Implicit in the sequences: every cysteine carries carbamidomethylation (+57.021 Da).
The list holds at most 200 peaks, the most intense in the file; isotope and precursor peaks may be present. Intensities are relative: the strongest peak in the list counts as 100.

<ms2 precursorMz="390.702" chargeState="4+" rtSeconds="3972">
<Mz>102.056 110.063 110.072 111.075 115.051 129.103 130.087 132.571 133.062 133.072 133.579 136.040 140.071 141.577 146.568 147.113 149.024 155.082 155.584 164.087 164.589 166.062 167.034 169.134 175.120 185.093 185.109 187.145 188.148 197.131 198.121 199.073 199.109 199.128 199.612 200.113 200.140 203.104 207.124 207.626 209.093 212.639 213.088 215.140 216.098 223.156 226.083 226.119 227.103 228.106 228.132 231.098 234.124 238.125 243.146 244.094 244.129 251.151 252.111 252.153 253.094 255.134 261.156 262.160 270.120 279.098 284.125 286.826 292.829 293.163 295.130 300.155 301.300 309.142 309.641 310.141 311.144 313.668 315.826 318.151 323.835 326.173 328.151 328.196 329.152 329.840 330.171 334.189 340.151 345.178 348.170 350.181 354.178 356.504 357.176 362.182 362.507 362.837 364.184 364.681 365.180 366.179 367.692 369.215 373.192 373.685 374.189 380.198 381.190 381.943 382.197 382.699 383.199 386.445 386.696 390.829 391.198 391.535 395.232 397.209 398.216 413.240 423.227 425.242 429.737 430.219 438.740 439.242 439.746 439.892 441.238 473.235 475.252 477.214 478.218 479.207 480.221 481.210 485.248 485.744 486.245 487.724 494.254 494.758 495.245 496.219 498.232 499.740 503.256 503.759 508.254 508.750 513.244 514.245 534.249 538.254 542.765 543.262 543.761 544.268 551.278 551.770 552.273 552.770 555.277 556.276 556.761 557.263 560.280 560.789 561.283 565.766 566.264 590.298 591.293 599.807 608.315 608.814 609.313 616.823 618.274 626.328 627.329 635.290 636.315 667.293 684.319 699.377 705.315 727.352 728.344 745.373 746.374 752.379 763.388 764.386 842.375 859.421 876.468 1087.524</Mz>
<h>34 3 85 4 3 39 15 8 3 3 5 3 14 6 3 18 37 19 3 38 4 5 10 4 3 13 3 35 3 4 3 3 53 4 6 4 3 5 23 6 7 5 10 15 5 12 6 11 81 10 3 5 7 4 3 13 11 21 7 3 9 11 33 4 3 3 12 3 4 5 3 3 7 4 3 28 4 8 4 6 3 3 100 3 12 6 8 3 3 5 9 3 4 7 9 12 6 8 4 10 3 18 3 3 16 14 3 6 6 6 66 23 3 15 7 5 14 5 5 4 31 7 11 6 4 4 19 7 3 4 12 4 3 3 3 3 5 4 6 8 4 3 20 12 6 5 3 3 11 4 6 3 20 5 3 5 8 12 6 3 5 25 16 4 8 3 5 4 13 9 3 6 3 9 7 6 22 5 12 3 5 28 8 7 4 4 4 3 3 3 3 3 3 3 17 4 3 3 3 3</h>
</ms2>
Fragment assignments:
| m/z | ion |
|---|---|
| 147.113 | y1 +K |
| 261.156 | y2 +N |
| 398.216 | y3 +H |
| 513.244 | y4 +D |
| 626.328 | y5 +L |
| 313.668 | y5++ |
| 763.388 | y6 +H |
| 382.197 | y6++ |
| 255.134 | y6+++ |
| 876.468 | y7 +L |
| 438.740 | y7++ |
| 292.829 | y7+++ |
| 503.256 | y8++ +E |
| 560.280 | y9++ +N |
| 616.823 | y10++ +L |
| 227.103 | b2 +PE |
| 328.151 | b3 +T |
| 441.238 | b4 +L |
| 555.277 | b5 +N |
| 684.319 | b6 +E |
| 129.103 | y1-H2O |
| 130.087 | y1-NH3 |
| 243.146 | y2-H2O |
| 244.129 | y2-NH3 |
| 381.190 | y3-NH3 |
| 496.219 | y4-NH3 |
| 608.315 | y5-H2O |
| 745.373 | y6-H2O |
| 373.192 | y6-H2O++ |
| 373.685 | y6-NH3++ |
| 429.737 | y7-H2O++ |
| 494.254 | y8-H2O++ |
| 551.278 | y9-H2O++ |
| 551.770 | y9-NH3++ |
| 209.093 | b2-H2O |
| 310.141 | b3-H2O |
| 423.227 | b4-H2O |
| 538.254 | b5-NH3 |
| 667.293 | b6-NH3 |
| 199.109 | a2 |
| 300.155 | a3 |
| 413.240 | a4 |
| 386.445 | prec-NH3++++ |
| 187.145 | internal TL-CO |
| 197.131 | internal TL-H2O |
| 203.104 | internal ET-CO |
| 213.088 | internal ET-H2O |
| 215.140 | internal TL |
| 216.098 | internal NE-CO |
| 223.156 | internal LH-CO |
| 226.083 | internal NE-H2O |
| 231.098 | internal ET |
| 244.094 | internal NE |
| 251.151 | internal LH |
| 252.111 | internal HN |
| 253.094 | internal DH |
| 357.176 | internal LNE |
| 366.179 | internal HLD |
| 480.221 | internal LDHN |
| 102.056 | immonium E |
| 110.072 | immonium H |
| 111.075 | immonium H 13C |
| 188.148 | internal TL-CO 13C |
| 200.113 | a2 13C |
| 228.106 | b2 13C |
| 252.153 | internal LH 13C |
| 262.160 | y2 13C |
| 311.144 | b3-H2O 13C |
| 329.152 | b3 13C |
| 374.189 | y6-NH3++ 13C |
| 382.699 | y6++ 13C |
| 383.199 | y6++ 13C2 |
| 386.696 | prec-NH3++++ 13C |
| 439.242 | y7++ 13C |
| 439.746 | y7++ 13C2 |
| 494.758 | y8-H2O++ 13C |
| 503.759 | y8++ 13C |
| 514.245 | y4 13C |
| 552.273 | y9-NH3++ 13C |
| 552.770 | y9-NH3++ 13C2 |
| 556.276 | b5 13C |
| 609.313 | y5-H2O 13C |
| 627.329 | y5 13C |
| 746.374 | y6-H2O 13C |
| 764.386 | y6 13C |
Suggested sequence: PETLNELHLDHNK (0.99)
Elemental formula: C67H106N20O23
Source protein: Biglycan (BGN, P21810)
Residues: 228-240
Species: Homo sapiens
Precursor neutral mass: 1558.779 Da
Termini: one end was not made by the enzyme
Residues whose order the peaks leave open: P1-E2

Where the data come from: The specimen is from Homo sapiens. Conditions of this sample: material: articular cartilage; clinical group: normal (Collins grade 0-1); treatment: no treatment; time: 21 days culture; medium: low-glucose phenol red-free DMEM. Digestion: trypsin. Spectra were acquired by HCD fragmentation; the instrument was Q Exactive HF-X.